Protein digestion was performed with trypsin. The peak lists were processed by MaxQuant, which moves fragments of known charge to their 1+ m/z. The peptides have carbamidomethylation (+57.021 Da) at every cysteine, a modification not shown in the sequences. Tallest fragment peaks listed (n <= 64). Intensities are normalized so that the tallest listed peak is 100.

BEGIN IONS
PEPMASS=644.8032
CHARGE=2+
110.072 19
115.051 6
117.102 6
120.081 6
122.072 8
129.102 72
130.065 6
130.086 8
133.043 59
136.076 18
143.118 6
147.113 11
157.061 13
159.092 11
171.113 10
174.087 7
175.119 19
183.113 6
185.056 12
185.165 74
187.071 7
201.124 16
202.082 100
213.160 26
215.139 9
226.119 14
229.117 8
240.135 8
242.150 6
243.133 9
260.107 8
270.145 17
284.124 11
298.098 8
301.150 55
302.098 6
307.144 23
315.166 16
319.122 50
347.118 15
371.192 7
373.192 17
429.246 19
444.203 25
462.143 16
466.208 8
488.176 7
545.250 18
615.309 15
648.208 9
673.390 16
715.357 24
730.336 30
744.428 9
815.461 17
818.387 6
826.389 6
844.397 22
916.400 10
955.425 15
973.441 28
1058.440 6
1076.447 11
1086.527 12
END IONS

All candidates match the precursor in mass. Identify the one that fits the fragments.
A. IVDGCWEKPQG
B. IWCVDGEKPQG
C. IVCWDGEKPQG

Final answer: C, IVCWDGEKPQG. A count of matched b and y ions gives 4 for A, 4 for B and 7 for C.

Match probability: 99%
Peaks accounted for: 133.043 = Imm-C(cam) | 159.092 = Imm-W | 185.165 = a(2) | 187.071 = y(2)-NH3 | 213.160 = b(2) | 284.124 = y(3)-NH3 | 301.150 = y(3) | 302.098 = internal DGE | 315.166 = internal GEK | 373.192 = b(3) | 429.246 = y(4) | 462.143 = internal CWD | 488.176 = internal WDGE | 615.309 = y(6) | 730.336 = y(7) | 1058.440 = y(9)-H2O | 1076.447 = y(9)